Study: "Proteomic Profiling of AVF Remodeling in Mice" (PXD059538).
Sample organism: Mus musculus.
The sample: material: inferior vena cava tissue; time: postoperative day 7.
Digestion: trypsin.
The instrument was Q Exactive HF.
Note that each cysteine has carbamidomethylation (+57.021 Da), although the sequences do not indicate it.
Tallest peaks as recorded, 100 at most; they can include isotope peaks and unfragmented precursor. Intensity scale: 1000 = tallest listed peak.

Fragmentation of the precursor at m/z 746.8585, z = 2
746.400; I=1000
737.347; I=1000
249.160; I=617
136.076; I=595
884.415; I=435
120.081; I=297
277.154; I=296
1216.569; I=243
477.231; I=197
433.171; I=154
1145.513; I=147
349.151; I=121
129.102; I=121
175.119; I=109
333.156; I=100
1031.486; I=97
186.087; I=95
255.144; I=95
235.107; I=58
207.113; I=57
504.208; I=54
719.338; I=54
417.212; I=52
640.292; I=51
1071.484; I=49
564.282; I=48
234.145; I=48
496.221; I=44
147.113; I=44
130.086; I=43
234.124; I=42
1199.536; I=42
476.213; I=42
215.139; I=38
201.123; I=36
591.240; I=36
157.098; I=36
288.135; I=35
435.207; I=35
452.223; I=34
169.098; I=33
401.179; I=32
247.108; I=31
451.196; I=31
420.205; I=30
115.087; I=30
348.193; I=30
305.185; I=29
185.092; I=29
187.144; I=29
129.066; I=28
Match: IYANFFPYGDASK [0.99]
Modified residues: none
Formula: C72H97N15O20
Cleavages seen: 11 of 12
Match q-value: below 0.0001
Order not shown by the fragments: I1-Y2
Annotated peaks: 120.081 imm(F); 129.102 y1-H2O; 130.086 y1-NH3; 136.076 imm(Y); 147.113 y1; 186.087 internal AN; 207.113 internal YA-CO; 234.145 y2; 235.107 internal YA; 249.160 a2; 277.154 b2; 305.185 y3; 333.156 internal ANF; 348.193 b3; 349.151 internal YAN; 420.205 y4; 433.171 internal PYGD; 477.231 y5; 496.221 internal YANF; 504.208 internal PYGDA; 591.240 internal PYGDAS; 640.292 y6; 719.338 y7-H2O; 737.347 y7; 884.415 y8; 1031.486 y9; 1145.513 y10; 1199.536 y11-NH3; 1216.569 y11